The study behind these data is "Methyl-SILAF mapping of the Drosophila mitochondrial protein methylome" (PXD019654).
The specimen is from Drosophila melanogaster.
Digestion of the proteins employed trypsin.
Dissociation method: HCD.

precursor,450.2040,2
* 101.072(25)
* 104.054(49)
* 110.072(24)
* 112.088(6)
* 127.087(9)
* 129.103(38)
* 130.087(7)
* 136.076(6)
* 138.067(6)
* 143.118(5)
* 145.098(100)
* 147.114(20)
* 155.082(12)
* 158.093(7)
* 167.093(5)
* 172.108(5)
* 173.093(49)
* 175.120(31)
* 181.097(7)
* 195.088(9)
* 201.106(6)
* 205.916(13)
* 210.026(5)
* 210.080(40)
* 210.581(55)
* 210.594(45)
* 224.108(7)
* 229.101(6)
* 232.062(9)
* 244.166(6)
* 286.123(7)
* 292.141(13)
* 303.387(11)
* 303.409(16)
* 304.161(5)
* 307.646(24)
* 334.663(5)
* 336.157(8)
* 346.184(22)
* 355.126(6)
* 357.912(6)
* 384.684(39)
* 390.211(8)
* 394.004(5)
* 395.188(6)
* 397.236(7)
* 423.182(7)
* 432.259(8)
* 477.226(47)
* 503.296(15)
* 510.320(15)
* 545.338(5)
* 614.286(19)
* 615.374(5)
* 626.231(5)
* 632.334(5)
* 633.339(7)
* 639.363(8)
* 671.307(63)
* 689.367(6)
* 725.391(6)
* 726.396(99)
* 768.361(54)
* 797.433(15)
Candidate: MPGHMGNR 0.99
Mods: none
Calculated mass: 898.3902 Da
Precursor mass error: +3.6 ppm
Matched intensity: 37%
From protein: Large ribosomal subunit protein uL3m (mRpL3, Q9VXQ0)
Location: 271-278
Order not fixed by the main ion series: G6-N7
Fragment ions:
- 104.054: imm(M)
- 110.072: imm(H)
- 112.088: imm(R-17)
- 158.093: y1-17
- 175.120: y1
- 201.106: a2
- 229.101: b2
- 286.123: b3
- 292.141: int(PGH)
- 307.646: y5^2
- 336.157: y6^2
- 346.184: y3
- 384.684: y7^2
- 395.188: a4
- 423.182: b4
- 477.226: y4
- 614.286: y5
- 671.307: y6
- 768.361: y7